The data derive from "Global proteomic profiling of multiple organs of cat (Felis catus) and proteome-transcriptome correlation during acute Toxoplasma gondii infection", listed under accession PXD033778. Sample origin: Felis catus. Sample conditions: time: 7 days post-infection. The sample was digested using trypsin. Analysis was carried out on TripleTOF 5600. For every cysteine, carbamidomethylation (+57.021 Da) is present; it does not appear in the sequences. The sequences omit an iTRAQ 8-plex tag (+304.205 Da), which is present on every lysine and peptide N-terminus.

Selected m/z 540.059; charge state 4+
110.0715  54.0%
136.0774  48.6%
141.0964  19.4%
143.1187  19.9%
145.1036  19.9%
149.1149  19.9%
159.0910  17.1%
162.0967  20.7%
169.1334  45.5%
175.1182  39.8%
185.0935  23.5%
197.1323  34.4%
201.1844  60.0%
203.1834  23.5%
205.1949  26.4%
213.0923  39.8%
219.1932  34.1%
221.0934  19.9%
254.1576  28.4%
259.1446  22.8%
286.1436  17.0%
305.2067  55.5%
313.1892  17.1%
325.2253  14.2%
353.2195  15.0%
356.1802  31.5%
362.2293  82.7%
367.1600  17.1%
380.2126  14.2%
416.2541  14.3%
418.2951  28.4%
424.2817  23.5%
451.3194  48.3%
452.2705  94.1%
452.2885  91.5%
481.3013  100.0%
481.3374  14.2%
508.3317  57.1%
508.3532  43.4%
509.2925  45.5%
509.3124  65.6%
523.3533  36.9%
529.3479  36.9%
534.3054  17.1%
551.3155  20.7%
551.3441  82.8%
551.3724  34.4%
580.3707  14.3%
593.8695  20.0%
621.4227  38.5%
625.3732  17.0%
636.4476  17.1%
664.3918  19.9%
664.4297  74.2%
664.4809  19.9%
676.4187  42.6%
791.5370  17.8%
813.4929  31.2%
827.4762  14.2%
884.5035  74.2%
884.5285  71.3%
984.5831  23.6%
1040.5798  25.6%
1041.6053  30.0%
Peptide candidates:
  GFVPDTPVGVAHFLLQR | very high
Elemental formula: C94[13C]7H157N26[15N]O25; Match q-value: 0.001; From protein: SEC7 domain-containing protein (IQSEC1, A0ABI7WTW2); Protein positions: 573-589; Organism: Felis catus; Measured neutral mass: 2156.207 Da; Order not fixed by the main ion series: V3-V8, G9-V10, A11-H12, L15-Q16
Matched peaks: 110.0715 (imm. H), 175.1182 (y1), 286.1436 (y2-17), 362.2293 (b1), 416.2541 (y3), 481.3013 (a2), 509.3124 (b2), 529.3479 (y4), 580.3707 (a3), 676.4187 (y5), 884.5035 (y7), 1040.5798 (y9)